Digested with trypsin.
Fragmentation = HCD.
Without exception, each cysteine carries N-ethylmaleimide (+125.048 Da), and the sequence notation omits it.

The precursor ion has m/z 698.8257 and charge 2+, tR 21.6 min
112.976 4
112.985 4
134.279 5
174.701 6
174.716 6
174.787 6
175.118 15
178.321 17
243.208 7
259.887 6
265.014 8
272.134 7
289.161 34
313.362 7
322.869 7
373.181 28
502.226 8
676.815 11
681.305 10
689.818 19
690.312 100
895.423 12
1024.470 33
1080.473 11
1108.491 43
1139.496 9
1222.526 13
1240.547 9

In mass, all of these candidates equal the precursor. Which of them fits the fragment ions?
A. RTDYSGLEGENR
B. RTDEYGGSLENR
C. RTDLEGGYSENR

Select B (RTDEYGGSLENR). The number of matched b and y ions is 8 for A, 10 for B and 8 for C.

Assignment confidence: high
Alternative assignments: RTDEYGGSIENR [very low]
Peak assignments for the leading candidate: y1 (175.118); y2-17 (272.134); y2 (289.161); b3 (373.181); b4 (502.226); precursor-18(2+) (689.818); precursor-17(2+) (690.312); y8 (895.423); y9 (1024.470); b10 (1108.491); y10 (1139.496); b11 (1222.526); y11 (1240.547)